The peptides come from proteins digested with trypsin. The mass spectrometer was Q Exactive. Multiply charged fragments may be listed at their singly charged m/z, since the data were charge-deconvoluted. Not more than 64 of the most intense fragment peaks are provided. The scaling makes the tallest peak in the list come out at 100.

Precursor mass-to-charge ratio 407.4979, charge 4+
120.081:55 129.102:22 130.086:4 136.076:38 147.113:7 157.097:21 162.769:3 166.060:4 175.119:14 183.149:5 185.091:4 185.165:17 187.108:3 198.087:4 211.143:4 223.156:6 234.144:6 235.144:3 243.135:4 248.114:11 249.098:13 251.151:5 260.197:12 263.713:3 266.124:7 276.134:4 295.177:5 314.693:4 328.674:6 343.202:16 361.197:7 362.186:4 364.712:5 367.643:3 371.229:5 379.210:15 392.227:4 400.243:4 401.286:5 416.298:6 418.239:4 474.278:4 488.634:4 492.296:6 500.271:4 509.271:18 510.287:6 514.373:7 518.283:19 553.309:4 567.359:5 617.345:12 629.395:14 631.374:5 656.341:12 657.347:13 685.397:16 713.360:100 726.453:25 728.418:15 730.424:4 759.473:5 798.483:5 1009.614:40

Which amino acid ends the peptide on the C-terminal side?
Arginine (R).

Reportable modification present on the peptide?
None.

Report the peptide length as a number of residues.
Its length is 14 residues.

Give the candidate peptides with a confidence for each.
YTRPVIVLGPLKDR (prob. 0.99)

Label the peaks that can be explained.
175.119 y(1)+ | 418.239 y(3)+ | 314.693 y(5)++ | 685.397 y(6)+ | 343.202 y(6)++ | 798.483 y(7)+ | 488.634 y(13)+++ | 617.345 b(5)+ | 730.424 b(6)+ | 136.076 imm(Y)

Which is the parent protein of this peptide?
Uncharacterized protein (NEMVEDRAFT_v1g161775, A7RR66), residues 173 to 186.